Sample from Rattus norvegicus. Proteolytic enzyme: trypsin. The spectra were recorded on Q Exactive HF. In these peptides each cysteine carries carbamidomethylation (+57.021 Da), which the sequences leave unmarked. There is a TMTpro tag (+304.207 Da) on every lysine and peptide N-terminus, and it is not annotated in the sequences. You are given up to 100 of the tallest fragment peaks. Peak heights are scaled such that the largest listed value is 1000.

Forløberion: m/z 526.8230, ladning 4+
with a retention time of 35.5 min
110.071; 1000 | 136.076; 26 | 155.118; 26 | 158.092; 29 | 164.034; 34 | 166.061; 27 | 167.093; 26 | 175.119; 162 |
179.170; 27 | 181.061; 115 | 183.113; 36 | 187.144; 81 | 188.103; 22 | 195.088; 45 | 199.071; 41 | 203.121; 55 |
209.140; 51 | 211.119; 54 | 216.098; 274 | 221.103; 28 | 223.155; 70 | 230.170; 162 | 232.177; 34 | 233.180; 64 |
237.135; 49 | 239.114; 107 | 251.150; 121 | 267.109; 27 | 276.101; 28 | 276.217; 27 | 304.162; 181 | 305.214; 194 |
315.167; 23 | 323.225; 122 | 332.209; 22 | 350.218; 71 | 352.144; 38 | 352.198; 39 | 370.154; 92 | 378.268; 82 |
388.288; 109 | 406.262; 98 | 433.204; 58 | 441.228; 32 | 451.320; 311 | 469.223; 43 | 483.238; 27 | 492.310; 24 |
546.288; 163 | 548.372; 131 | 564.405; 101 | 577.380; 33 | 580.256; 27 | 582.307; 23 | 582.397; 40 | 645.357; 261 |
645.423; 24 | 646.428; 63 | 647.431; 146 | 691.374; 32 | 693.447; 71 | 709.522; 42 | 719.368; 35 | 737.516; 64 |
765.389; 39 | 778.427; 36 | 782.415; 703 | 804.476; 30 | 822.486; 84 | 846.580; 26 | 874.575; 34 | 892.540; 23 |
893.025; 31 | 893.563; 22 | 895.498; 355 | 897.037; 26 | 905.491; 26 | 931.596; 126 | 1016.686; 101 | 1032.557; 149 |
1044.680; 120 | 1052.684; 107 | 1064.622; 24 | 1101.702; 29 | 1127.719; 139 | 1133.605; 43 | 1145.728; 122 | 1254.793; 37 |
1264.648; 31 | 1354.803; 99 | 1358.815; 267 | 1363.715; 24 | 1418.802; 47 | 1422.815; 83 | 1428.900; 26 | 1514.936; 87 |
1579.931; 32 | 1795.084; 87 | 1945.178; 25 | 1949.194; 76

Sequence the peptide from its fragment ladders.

The precursor ion (m/z 526.8230, charge 4+) has a neutral mass of 2103.263 Da.

In the y series, reading runs from the C-terminus and begins at water plus a proton (19.018):
y1 451.320: +432.302 = K(+304.21)
y2 564.405: +113.085 = L/I
y3 693.447: +129.042 = E
y4 822.486: +129.039 = E
Remaining mass between the last y ion and MH+: 1281.78 = an unread stretch

Take a proton (1.007) as the start and read the b series from the N-terminus:
b1 737.516: +736.509 = K(+304.21) with the terminal +304.21
b2 874.575: +137.059 = H
b3 931.596: +57.021 = G
b4 1044.680: +113.084 = L/I
b5 1145.728: +101.048 = T

Joining the ladders at b 1145.728 and y 822.486: 137.06 = H

The matched peptide is KHGLTHEELK, calculated mass 2103.262 Da. The steps do not tell L from I, so the letters chosen there are not shown by the ladders.

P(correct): 0.99
Fragment assignments: [(451.320, "y1"), (564.405, "y2"), (693.447, "y3"), (822.486, "y4"), (737.516, "b1"), (874.575, "b2"), (931.596, "b3"), (1044.680, "b4"), (1145.728, "b5"), (804.476, "y4-H2O"), (1127.719, "b5-H2O"), (709.522, "a1"), (846.580, "a2"), (1016.686, "a4"), (352.198, "int LTH"), (110.071, "imm(H)"), (305.214, "whole tag")]